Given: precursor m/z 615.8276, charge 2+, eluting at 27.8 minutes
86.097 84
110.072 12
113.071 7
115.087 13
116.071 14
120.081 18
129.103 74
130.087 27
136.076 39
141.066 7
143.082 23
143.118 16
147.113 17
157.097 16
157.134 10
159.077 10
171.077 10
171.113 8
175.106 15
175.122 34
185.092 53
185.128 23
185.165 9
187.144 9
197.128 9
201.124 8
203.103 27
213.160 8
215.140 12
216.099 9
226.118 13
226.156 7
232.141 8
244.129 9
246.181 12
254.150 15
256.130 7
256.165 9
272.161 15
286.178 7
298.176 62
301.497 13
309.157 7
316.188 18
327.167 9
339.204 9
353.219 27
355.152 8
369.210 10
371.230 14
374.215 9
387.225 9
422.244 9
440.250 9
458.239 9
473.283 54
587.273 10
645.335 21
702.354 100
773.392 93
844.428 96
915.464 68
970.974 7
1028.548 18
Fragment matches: {"y1": 175.122, "y4": 374.215, "y5": 473.283, "y7": 645.335, "y8": 702.354, "y9": 773.392, "y10": 844.428, "y11": 915.464, "y11^2+": 458.239, "y12": 1028.548, "b2": 203.103, "b3": 316.188, "b4": 387.225, "b2-18": 185.092, "b3-18": 298.176, "b4-18": 369.210, "b5-18": 440.250, "a2": 175.106, "internal-AA-28": 115.087, "internal-AA": 143.082, "internal-VA-28": 143.118, "internal-LA-28": 157.134, "internal-VA": 171.113, "internal-LA": 185.128, "internal-TL-28": 187.144, "internal-TL-18": 197.128, "internal-TL": 215.140, "internal-LAA": 256.165, "internal-TLA": 286.178, "immonium L/I": 86.097}
Proposed peptide: TTLAAAGGDVAGAR
Probability: 0.99
Mods: none; Molecular formula: C50H87N17O19; Monoisotopic mass: 1229.6364 Da; Precursor mass error: +3.4 ppm; Share of listed intensity explained: 66%; Cleavages seen: 9 of 13; Precursor neutral mass: 1229.641 Da

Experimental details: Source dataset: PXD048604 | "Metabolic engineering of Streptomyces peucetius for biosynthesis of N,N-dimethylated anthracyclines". Sample species: Streptomyces peucetius subsp. caesius. Digestion of the proteins employed trypsin. The instrument in this experiment was Q Exactive HF; ions were fragmented by HCD.